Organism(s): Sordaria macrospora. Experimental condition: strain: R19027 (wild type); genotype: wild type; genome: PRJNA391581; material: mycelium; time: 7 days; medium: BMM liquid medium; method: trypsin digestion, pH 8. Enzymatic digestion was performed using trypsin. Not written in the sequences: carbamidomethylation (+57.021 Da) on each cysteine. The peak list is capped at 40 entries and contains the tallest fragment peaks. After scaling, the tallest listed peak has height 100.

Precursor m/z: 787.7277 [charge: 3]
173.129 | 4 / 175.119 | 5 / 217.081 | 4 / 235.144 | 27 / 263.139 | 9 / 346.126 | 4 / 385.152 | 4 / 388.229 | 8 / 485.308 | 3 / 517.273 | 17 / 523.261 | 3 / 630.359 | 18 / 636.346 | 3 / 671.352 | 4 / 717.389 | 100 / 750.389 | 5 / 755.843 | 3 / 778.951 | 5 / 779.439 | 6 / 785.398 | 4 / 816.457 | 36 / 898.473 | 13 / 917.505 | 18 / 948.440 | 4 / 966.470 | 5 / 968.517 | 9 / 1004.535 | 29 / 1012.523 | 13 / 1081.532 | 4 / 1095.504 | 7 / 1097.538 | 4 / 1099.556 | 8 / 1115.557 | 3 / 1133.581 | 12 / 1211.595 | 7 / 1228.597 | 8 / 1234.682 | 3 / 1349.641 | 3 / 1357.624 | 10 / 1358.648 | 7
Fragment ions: 717.389 [y6] | 816.457 [y7] | 1004.535 [y9] | 235.144 [a2] | 630.359 [y5] | 917.505 [y8] | 517.273 [y4] | 898.473 [b8] | 1012.523 [b9] | 1133.581 [y10] | 263.139 [b2] | 388.229 [y3] | 1228.597 [b11] | 1099.556 [b10] | 175.119 [y1] | 671.352 [b6] | 217.081 [internal-SE] | 346.126 [internal-SEE] | 785.398 [b7]
Putative IDs: {"YVGTLHNINSEESTVSLENVR": "firm"}
Chemical formula: C100H161N29O37 | Theoretical neutral mass: 2360.1608 Da | Matched intensity: 77% | Bonds covered: 15 of 20 | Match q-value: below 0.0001